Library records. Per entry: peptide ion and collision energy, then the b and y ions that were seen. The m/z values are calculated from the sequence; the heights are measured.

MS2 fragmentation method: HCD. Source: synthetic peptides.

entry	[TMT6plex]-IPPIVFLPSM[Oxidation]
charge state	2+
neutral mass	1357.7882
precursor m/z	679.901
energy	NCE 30
n, m/z, Relative intensity (%), assignment
1, 166.053, 11, y1+
2, 253.085, 15, y2+
3, 343.254, 11, b1+
4, 350.138, 100, y3+
5, 440.307, 1, b2+
6, 463.222, 7, y4+
7, 650.444, 10, b4+
8, 749.512, 24, b5+
9, 896.581, 24, b6+
10, 1009.665, 37, b7+

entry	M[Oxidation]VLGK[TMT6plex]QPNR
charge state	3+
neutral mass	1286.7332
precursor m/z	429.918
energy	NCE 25
n, m/z, Relative intensity (%), assignment
1, 175.119, 7, y1+
2, 193.611, 1, y3++
3, 247.111, 13, b2+
4, 360.195, 8, b3+
5, 386.215, 15, y3+
6, 387.741, 2, b5++
7, 436.269, 3, y5++
8, 464.780, 58, y6++
9, 514.273, 6, y4+
10, 521.322, 100, y7++
11, 570.856, 13, y8++

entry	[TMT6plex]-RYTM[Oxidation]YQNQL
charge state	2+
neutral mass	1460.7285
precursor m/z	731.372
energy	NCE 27
n, m/z, Relative intensity (%), assignment
1, 260.160, 7, y2+
2, 374.203, 9, y3+
3, 386.271, 5, b1+
4, 480.744, 4, b5++
5, 502.262, 3, y4+
6, 544.773, 11, b6++
7, 549.335, 3, b2+
8, 601.795, 23, b7++
9, 650.382, 3, b3+
10, 665.325, 6, y5+
11, 665.824, 100, b8++
12, 797.418, 4, b4+
13, 960.481, 3, b5+
14, 1088.540, 10, b6+
15, 1202.583, 8, b7+

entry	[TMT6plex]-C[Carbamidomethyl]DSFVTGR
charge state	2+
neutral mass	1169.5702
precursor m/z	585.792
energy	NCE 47
n, m/z, Relative intensity (%), assignment
1, 175.119, 100, y1+
2, 232.140, 19, y2+
3, 333.188, 21, y3+
4, 390.201, 20, b1+
5, 391.196, 4, y7++
6, 432.257, 9, y4+
7, 505.228, 71, b2+
8, 579.325, 8, y5+
9, 592.260, 81, b3+
10, 666.357, 55, y6+
11, 739.328, 55, b4+
12, 781.384, 5, y7+
13, 838.397, 12, b5+

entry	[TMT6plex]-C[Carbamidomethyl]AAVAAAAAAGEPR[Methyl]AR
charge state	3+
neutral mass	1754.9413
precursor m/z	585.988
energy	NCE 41
n, m/z, Relative intensity (%), assignment
1, 175.119, 28, y1+
2, 208.640, 1, y3++
3, 246.156, 9, y2+
4, 257.166, 78, y4++
5, 321.688, 2, y5++
6, 350.198, 5, y6++
7, 385.717, 7, y7++
8, 390.201, 24, b1+
9, 421.236, 10, y8++
10, 456.754, 10, y9++
11, 461.238, 27, b2+
12, 492.273, 8, y10++
13, 513.326, 30, y4+
14, 527.791, 4, y11++
15, 532.275, 92, b3+
16, 563.310, 8, y12++
17, 612.844, 5, y13++
18, 631.344, 100, b4+
19, 642.368, 2, y5+
20, 648.363, 6, y14++
21, 683.881, 7, y15++
22, 699.390, 14, y6+
23, 702.381, 87, b5+
24, 755.904, 5, b14++
25, 770.427, 16, y7+
26, 773.418, 56, b6+
27, 841.464, 12, y8+
28, 844.455, 23, b7+
29, 912.501, 11, y9+
30, 915.492, 10, b8+
31, 983.538, 8, y10+
32, 986.529, 4, b9+
33, 1054.575, 5, y11+
34, 1057.566, 2, b10+
35, 1125.612, 7, y12+
36, 1224.681, 2, y13+
37, 1243.630, 2, b12+

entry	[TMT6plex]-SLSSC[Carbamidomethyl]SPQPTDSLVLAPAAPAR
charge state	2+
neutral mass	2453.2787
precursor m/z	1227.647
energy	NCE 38
n, m/z, Relative intensity (%), assignment
1, 175.119, 22, y1+
2, 317.202, 61, b1+
3, 343.209, 33, y3+
4, 414.246, 12, y4+
5, 430.286, 46, b2+
6, 517.318, 48, b3+
7, 533.324, 3, y11++
8, 582.336, 100, y6+
9, 604.350, 31, b4+
10, 653.373, 42, y7+
11, 764.381, 54, b5+
12, 766.457, 31, y8+
13, 851.413, 64, b6+
14, 865.525, 13, y9+
15, 948.466, 2, b7+
16, 1065.641, 79, y11+
17, 1076.524, 47, b8+
18, 1180.668, 8, y12+
19, 1274.625, 4, b10+
20, 1281.716, 4, y13+
21, 1378.769, 47, y14+
22, 1389.652, 13, b11+
23, 1476.684, 3, b12+
24, 1506.828, 3, y15+
25, 1589.768, 4, b13+
26, 1603.880, 28, y16+
27, 1688.836, 3, b14+
28, 1690.912, 7, y17+
29, 1850.943, 2, y18+

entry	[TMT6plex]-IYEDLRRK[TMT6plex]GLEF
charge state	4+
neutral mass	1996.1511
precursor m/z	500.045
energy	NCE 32
n, m/z, Relative intensity (%), assignment
1, 166.086, 3, y1+
2, 343.254, 3, b1+
3, 416.598, 100, y8+++
4, 454.940, 4, y9+++
5, 506.318, 3, b2+
6, 635.360, 4, b3+
7, 750.387, 49, b4+